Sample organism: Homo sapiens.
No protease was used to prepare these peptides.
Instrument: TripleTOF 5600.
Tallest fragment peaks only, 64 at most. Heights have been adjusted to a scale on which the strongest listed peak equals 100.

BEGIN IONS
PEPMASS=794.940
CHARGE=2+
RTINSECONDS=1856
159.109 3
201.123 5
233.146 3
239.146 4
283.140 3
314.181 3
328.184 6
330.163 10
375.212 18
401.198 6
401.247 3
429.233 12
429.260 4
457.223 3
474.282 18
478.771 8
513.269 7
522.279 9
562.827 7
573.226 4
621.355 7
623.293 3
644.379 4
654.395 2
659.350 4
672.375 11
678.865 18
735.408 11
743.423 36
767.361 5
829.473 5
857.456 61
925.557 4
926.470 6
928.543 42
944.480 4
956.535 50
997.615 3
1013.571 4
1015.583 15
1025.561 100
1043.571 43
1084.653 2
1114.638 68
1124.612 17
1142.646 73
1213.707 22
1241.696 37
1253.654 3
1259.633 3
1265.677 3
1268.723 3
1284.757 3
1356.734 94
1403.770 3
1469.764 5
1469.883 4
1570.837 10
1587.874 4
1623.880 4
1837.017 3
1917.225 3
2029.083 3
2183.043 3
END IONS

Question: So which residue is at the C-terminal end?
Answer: Threonine, T.

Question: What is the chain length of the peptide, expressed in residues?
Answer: 15 amino acid residues.

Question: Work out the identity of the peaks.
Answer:
- 233.146: y2 +LT
- 375.212: b3 +AFR
- 474.282: b4 +V
- 672.375: b6 +PT
- 743.423: b7 +A
- 857.456: b8 +N
- 429.233: b8^2
- 956.535: b9 +V
- 478.771: b9^2
- 1043.571: b10 +S
- 522.279: b10^2
- 1142.646: b11 +V
- 1241.696: b12 +V
- 621.355: b12^2
- 1356.734: b13 +D
- 678.865: b13^2
- 735.408: b14^2 +L
- 330.163: y3-H2O
- 1025.561: b10-H2O
- 1124.612: b11-H2O
- 1114.638: a11
- 1213.707: a12
- 328.184: internal VDL

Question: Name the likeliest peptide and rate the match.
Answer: AFRVPTANVSVVDLT
Posterior probability: 0.99

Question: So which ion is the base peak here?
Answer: What appears at m/z 1025.561 is b10-H2O, namely the first 10 residues (AFRVPTANVS), charge 1+ after loss of water.

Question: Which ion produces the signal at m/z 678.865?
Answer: m/z 678.865, ion b13^2, the first 13 residues (AFRVPTANVSVVD), charge 2+.

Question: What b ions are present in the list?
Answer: b3, b4, b6, b7, b8, b9, b10, b11, b12, b13 and b14.

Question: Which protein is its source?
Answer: Glyceraldehyde-3-phosphate dehydrogenase (GAPDH, P04406), residues 232 to 246.